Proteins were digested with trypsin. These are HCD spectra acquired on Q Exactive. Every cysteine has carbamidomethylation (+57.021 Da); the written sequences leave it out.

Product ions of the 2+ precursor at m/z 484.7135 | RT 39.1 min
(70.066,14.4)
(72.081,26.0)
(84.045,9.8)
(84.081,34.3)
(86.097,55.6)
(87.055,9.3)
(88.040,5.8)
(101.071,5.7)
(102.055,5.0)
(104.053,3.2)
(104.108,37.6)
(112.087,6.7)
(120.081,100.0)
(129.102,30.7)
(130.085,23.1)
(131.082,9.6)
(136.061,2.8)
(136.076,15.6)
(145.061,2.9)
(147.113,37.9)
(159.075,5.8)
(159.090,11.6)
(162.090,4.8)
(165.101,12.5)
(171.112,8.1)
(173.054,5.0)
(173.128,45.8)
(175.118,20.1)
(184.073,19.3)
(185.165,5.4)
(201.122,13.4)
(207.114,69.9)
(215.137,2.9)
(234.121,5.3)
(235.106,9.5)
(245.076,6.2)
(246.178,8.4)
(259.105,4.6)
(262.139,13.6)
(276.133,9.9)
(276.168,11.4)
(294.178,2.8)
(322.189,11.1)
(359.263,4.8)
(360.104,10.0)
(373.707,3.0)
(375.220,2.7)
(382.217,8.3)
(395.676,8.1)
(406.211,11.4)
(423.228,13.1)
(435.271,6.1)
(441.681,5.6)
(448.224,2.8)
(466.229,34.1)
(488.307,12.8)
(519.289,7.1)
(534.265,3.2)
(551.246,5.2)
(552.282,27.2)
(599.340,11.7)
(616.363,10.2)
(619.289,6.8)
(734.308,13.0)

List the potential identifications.
1. SFDEDIDK, probability 0.99

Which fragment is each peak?
147.113 y1+ | 262.139 y2+ | 375.220 y3+ | 619.289 y5+ | 734.308 y6+ | 235.106 b2+ | 129.102 y1-H2O+ | 130.085 y1-NH3+ | 207.114 a2+ | 84.045 immonium E-H2O | 84.081 immonium K-NH3 | 86.097 immonium L/I | 88.040 immonium D | 102.055 immonium E | 120.081 immonium F

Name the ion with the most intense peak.
m/z 120.081: immonium F, the immonium ion of phenylalanine.

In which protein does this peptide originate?
Histone acetyltransferase type B catalytic subunit (HAT1, Q12341), residues 204 to 211.